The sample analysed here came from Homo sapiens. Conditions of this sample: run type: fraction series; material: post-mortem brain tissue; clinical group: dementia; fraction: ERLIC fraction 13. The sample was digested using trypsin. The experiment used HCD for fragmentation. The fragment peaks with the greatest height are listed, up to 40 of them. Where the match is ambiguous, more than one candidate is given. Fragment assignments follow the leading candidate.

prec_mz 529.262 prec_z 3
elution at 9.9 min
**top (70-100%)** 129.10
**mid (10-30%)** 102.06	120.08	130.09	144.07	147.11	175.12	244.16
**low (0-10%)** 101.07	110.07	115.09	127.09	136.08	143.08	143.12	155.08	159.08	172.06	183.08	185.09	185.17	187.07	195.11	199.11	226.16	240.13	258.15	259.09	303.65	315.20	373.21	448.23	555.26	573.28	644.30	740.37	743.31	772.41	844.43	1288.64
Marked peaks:
imm(E)	102.06
y1-H2O	129.10
y1-NH3	130.09
a1	144.07
y1	147.11
b1	172.06
y2-H2O	226.16
y2	244.16
y3	315.20
y5	573.28
b7	743.31
y7	772.41
Peptide candidates:
1. (+42.01)-EGEKDAAAAKEEAPK	99%
Modifications: acetylation on the N-terminus
Elemental formula: C66H108N18O27
Explained intensity: 64%
Bonds covered: 7 of 14
Organism: Homo sapiens
Residues the ladder does not order: G2-A7, A9-K10